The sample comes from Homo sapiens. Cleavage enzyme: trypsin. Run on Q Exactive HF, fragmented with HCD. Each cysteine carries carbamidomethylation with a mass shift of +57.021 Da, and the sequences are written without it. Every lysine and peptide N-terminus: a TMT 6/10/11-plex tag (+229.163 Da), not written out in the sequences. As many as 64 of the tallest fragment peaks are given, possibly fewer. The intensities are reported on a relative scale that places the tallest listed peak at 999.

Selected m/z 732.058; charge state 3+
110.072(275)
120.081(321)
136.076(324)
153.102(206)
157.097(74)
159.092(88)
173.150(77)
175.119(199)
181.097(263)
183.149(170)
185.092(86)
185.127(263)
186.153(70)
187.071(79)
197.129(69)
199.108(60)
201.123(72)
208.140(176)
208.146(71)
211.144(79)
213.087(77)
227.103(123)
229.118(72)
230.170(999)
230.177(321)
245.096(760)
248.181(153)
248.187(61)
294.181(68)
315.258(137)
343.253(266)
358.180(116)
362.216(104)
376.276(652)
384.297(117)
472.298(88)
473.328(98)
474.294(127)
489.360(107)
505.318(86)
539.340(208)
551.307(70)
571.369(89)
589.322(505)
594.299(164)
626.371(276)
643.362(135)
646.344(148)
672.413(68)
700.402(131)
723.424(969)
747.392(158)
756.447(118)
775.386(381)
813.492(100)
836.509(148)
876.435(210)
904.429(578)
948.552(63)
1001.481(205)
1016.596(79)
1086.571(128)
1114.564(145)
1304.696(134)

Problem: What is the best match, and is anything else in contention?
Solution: LMDGEEPLPM(+15.99)LPSYK [secure, 99%]

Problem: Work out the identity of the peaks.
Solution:
mz,ion
376.276,y1 +K
539.340,y2 +Y
626.371,y3 +S
723.424,y4 +P
362.216,y4++
836.509,y5 +L
343.253,b1 +L
474.294,b2 +M
589.322,b3 +D
646.344,b4 +G
775.386,b5 +E
904.429,b6 +E
1001.481,b7 +P
1114.564,b8 +L
1016.596,y7-CH4SO
315.258,a1
747.392,a5
876.435,a6
1086.571,a8
157.097,internal PS-CO
183.149,internal PL-CO
185.092,internal PS
187.071,internal GE
199.108,internal EP-CO
211.144,internal PL
227.103,internal EP
245.096,internal PM(+15.99)
358.180,internal LPM(+15.99)
136.076,imm(Y)
230.170,intact tag